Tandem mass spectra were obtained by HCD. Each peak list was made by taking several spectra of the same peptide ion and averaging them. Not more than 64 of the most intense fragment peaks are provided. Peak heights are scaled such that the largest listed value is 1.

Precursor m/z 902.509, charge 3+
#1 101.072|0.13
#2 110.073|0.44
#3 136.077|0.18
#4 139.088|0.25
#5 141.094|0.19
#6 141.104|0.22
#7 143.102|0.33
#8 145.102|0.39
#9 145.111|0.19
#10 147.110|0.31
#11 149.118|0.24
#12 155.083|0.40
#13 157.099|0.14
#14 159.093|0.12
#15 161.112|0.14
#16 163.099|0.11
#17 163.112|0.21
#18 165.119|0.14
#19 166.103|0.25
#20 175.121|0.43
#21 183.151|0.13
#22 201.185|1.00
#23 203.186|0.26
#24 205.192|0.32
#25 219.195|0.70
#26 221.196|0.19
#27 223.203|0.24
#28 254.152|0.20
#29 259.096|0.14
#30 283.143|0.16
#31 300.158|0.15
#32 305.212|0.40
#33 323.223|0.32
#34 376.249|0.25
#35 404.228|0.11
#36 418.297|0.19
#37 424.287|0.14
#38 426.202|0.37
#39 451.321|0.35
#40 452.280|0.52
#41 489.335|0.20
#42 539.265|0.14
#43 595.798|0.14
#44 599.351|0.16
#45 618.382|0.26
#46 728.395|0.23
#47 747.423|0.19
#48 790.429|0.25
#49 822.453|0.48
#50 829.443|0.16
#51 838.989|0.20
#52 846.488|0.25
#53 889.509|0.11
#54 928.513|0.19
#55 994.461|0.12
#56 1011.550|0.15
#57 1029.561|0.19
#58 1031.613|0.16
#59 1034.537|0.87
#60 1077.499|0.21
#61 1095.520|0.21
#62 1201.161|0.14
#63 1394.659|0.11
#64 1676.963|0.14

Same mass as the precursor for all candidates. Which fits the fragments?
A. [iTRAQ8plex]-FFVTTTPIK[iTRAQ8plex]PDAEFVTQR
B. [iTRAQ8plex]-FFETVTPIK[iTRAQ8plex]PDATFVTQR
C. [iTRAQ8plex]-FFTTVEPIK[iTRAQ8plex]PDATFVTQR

It's B: [iTRAQ8plex]-FFETVTPIK[iTRAQ8plex]PDATFVTQR. The number of matched b and y ions is 5 for A, 13 for B and 10 for C.

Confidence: 0.99
Fragment ions: 101.072 (Q immonium); 175.121 (y1); 305.212 (intact tag); 404.228 (y3); 424.287 (a1); 452.280 (b1); 599.351 (b2); 728.395 (b3); 822.453 (y7); 829.443 (b4); 838.989 (y12++); 889.509 (y13++); 928.513 (b5); 1011.550 (b6-H2O); 1029.561 (b6); 1034.537 (y9); 1676.963 (y12)